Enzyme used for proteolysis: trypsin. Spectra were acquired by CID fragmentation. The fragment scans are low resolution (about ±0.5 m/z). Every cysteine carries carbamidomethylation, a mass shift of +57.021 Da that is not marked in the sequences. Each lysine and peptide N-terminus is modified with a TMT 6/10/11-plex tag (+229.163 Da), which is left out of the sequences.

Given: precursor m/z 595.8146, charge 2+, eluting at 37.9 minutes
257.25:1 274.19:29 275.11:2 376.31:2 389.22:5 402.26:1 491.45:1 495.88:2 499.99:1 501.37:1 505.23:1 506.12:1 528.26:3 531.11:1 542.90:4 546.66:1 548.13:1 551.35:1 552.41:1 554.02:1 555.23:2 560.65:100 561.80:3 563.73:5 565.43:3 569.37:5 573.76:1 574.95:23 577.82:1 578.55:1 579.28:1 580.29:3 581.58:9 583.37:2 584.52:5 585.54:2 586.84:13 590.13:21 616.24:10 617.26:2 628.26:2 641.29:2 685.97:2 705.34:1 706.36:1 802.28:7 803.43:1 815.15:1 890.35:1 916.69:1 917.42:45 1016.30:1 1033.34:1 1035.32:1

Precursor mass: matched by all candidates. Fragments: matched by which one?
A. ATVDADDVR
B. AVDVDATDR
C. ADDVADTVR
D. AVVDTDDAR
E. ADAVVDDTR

A, sequence ATVDADDVR. Counting the matched b and y ions gives 10 for A, 2 for B, 5 for C, 2 for D and 3 for E.

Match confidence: very strong, 99%
Assigned peaks:
| m/z | ion |
|---|---|
| 274.19 | y2 |
| 389.22 | y3 |
| 574.95 | y5 |
| 586.84 | parent-H2O^2 |
| 616.24 | b4 |
| 617.26 | b4+i |
| 802.28 | b6 |
| 803.43 | b6+i |
| 917.42 | b7 |